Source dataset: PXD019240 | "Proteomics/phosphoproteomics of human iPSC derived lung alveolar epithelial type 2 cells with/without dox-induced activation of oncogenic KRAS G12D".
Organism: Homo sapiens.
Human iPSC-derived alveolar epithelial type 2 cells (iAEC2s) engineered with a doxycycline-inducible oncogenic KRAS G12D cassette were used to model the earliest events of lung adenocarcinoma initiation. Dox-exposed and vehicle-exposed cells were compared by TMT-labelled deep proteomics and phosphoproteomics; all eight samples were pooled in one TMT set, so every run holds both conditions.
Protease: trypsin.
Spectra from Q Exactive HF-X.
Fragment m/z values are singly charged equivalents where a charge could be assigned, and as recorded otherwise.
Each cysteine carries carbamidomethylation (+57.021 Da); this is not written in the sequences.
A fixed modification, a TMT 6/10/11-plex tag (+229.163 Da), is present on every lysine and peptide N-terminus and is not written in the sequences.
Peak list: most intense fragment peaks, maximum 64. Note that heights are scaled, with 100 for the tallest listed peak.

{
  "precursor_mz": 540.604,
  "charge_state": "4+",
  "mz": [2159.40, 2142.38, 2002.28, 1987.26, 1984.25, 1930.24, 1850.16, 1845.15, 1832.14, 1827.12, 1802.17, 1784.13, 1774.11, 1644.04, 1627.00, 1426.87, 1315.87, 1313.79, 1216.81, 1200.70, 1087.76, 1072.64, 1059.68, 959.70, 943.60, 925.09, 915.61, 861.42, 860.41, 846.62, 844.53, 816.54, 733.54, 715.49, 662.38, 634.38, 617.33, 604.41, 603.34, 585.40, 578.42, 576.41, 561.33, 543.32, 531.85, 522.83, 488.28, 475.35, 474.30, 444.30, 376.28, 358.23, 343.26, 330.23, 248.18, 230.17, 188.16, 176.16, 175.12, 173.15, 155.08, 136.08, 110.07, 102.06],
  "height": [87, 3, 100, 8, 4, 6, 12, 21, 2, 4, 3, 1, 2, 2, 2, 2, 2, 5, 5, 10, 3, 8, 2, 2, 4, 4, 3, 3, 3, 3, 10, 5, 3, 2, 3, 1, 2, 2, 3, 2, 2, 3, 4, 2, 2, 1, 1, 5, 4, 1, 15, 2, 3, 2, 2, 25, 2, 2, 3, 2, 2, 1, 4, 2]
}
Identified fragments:
  376.28 y1 +K
  733.54 y2 +K
  846.62 y3 +I
  959.70 y4 +L
  1087.76 y5 +Q
  1216.81 y6 +E
  1315.87 y7 +V
  1802.17 y9 +KE
  358.23 b1 +Q
  715.49 b2 +K
  844.53 b3 +E
  943.60 b4 +V
  1072.64 b5 +E
  1200.70 b6 +Q
  1313.79 b7 +L
  1426.87 b8 +I
  1784.13 b9 +K
  330.23 a1
  816.54 a3
  915.61 a4
  2159.40 precursor
  102.06 immonium E
  230.17 cleaved tag
Likeliest peptide: QKEVEQLIKK (confidence 0.99)
Mods: only the fixed ones
Molecular formula: C87[13C]16H179N19[15N]4O25
Theoretical neutral mass: 2158.3861 Da
Explained intensity: 46%
Bond coverage: 9 of 9
Protein's organism: Homo sapiens
Neutral mass: 2158.387 Da